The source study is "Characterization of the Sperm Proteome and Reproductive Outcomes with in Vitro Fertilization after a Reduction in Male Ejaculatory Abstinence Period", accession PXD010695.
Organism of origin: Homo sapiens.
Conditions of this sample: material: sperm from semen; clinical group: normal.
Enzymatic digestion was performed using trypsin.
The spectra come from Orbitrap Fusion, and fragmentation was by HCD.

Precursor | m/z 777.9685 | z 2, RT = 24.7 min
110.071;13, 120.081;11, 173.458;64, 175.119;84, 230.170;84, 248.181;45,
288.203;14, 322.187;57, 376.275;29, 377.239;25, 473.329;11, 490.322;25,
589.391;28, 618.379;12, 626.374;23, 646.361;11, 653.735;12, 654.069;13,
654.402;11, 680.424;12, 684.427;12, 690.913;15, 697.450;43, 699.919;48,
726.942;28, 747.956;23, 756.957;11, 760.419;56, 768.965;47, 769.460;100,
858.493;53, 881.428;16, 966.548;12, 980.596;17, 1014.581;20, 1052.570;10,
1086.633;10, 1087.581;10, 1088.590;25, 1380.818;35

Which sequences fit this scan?
[+229.1629]-FLVGPDGVPLRR (firm, 99%)

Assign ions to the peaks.
120.08 = immonium F; 175.12 = y1; 230.17 = cleaved tag; 377.24 = b1; 490.32 = b2; 589.39 = b3; 680.42 = y6-NH3; 690.91 = b11²⁺; 697.45 = y6; 768.97 = precursor-H2O²⁺; 769.46 = precursor-NH3²⁺; 858.49 = b6; 966.55 = y9; 1014.58 = b8; 1380.82 = b11

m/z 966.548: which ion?
m/z 966.548 corresponds to y9, i.e. the last 9 residues (GPDGVPLRR), charge 1+.

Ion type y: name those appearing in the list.
y1, y6 and y9.